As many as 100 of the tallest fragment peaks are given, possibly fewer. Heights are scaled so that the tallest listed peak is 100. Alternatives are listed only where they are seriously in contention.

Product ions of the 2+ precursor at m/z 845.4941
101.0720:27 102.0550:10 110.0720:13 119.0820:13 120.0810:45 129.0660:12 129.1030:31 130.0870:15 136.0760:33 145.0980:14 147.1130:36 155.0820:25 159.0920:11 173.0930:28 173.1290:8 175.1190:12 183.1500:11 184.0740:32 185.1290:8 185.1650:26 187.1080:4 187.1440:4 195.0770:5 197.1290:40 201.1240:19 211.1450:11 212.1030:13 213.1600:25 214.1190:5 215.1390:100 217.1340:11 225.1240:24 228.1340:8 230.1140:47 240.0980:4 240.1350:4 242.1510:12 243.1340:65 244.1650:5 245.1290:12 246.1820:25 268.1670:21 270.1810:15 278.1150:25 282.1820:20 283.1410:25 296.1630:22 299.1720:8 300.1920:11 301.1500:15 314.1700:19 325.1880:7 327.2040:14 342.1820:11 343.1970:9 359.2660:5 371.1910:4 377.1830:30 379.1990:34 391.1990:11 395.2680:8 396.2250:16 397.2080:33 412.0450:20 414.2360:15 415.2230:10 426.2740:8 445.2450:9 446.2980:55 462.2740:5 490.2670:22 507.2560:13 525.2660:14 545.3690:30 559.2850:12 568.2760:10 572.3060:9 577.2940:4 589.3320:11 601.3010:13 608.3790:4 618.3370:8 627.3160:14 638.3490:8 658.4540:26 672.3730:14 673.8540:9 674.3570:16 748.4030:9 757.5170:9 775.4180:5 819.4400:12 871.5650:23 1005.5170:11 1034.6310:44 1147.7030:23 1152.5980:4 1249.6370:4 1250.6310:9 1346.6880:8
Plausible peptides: {"ELATQIYNVLVSLVK": 0.99}
Modifications: none
Chemical formula: C78H132N18O23
Precursor error: +1.4 ppm
Share of listed intensity explained: 51%
Bonds covered: 13 of 14
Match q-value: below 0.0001
Species: Neurospora crassa
Stretches of unproven order: E1-L2
Identified fragments: {"y1": 147.1130, "y2": 246.1820, "y3": 359.2660, "y4": 446.2980, "y5": 545.3690, "y6": 658.4540, "y7": 757.5170, "y8": 871.5650, "y9": 1034.6310, "y10": 1147.7030, "b2": 243.1340, "b3": 314.1700, "b4": 415.2230, "b7": 819.4400, "y1-H2O": 129.1030, "y1-NH3": 130.0870, "b2-H2O": 225.1240, "b3-H2O": 296.1630, "b4-H2O": 397.2080, "b5-H2O": 525.2660, "b6-H2O": 638.3490, "a1": 102.0550, "a2": 215.1390, "int(LVS-H2O)": 282.1820, "int(ATQ-H2O)": 283.1410, "int(LVS)": 300.1920, "int(ATQ)": 301.1500, "int(TQI-H2O)": 325.1880, "int(NVL)": 327.2040, "int(TQI)": 343.1970, "int(YNV)": 377.1830, "int(IYN)": 391.1990, "int(LATQ)": 414.2360, "int(NVLV)": 426.2740, "int(IYNV)": 490.2670, "imm(Q)": 101.0720, "imm(Y)": 136.0760}

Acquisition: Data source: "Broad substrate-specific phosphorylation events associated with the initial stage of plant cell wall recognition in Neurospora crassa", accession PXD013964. The sample was sourced from Neurospora crassa. The sample: strain: FGSC 2489; genotype: wild type; medium: Vogel's salts, pre-grown on 2% sucrose; treatment: cellobiose; dose: 0.5%; time: 2 minute. Enzyme: trypsin. Recorded on Q Exactive.